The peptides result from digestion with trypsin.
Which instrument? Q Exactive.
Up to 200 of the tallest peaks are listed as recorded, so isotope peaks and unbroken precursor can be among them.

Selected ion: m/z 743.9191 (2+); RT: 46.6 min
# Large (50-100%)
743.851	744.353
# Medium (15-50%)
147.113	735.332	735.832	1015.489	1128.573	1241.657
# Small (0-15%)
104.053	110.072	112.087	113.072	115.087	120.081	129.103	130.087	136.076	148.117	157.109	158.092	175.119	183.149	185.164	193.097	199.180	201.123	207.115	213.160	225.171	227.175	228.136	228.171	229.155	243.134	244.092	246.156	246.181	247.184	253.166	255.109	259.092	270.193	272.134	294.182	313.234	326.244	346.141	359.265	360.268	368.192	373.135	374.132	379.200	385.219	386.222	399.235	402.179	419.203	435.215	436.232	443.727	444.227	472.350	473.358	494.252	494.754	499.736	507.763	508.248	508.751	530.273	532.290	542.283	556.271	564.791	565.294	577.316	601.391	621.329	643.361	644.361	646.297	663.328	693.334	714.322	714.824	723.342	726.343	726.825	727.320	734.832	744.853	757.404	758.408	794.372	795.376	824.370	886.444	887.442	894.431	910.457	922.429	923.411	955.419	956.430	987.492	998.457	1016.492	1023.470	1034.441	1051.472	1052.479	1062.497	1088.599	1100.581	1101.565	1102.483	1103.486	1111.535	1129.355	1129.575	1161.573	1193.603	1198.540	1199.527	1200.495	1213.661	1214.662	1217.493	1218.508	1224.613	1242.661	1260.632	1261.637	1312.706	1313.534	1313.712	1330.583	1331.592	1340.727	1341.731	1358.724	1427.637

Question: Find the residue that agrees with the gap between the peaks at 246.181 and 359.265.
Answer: The gap comes to 113.084. The residue that fits is leucine or isoleucine (L/I), residue mass 113.084.

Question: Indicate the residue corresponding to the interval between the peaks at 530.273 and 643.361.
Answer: Subtraction gives 113.088, which matches the residue mass of leucine or isoleucine (L/I) (113.084).

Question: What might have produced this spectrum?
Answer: RLEMLNEELLVK [0.99]

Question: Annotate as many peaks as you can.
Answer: imm. M (104.053), imm. R-NH3 (112.087), y1-H2O (129.103), y1-NH3 (130.087), y1 (147.113), y1+i (148.117), LV-CO internal (185.164), LL-CO internal (199.180), LV internal (213.160), LL internal (227.175), LN internal (228.136), y2-H2O (228.171), y2-NH3 (229.155), LE internal (243.134), NE internal (244.092), y2 (246.181), y2+i (247.184), b2-NH3 (253.166), EE internal (259.092), b2 (270.193), LLV internal (326.244), y3 (359.265), y3+i (360.268), NEE internal (373.135), b3 (399.235), b7-NH3²⁺ (435.215), b7²⁺ (443.727), b7²⁺+i (444.227), y4 (472.350), y4+i (473.358), b8-NH3²⁺ (499.736), b8²⁺ (508.248), b8²⁺+i (508.751), b4 (530.273), b9-NH3²⁺ (556.271), b9²⁺ (564.791), b9²⁺+i (565.294), y5 (601.391), b10²⁺ (621.329), b5 (643.361), b5+i (644.361), b6 (757.404), b6+i (758.408), b7 (886.444), b7+i (887.442), a8 (987.492), b8-NH3 (998.457), b8 (1015.489), b8+i (1016.492), y9 (1088.599), a9 (1100.581), b9 (1128.573), b9+i (1129.575), a10 (1213.661), a10+i (1214.662), b10 (1241.657), b10+i (1242.661), b11 (1340.727), b11+i (1341.731)
Likely interfering peptide: RLDFMMQEFNR, charge 2, m/z 743.85; its peaks: y1 (175.119), b3 (385.219), y3 (436.232), b4 (532.290), b5 (663.328), y5 (693.334), b6 (794.372), y6 (824.370), b7 (922.429), y7 (955.419), b8 (1051.472), y8 (1102.483), b9 (1198.540), y9 (1217.493), y10 (1330.583)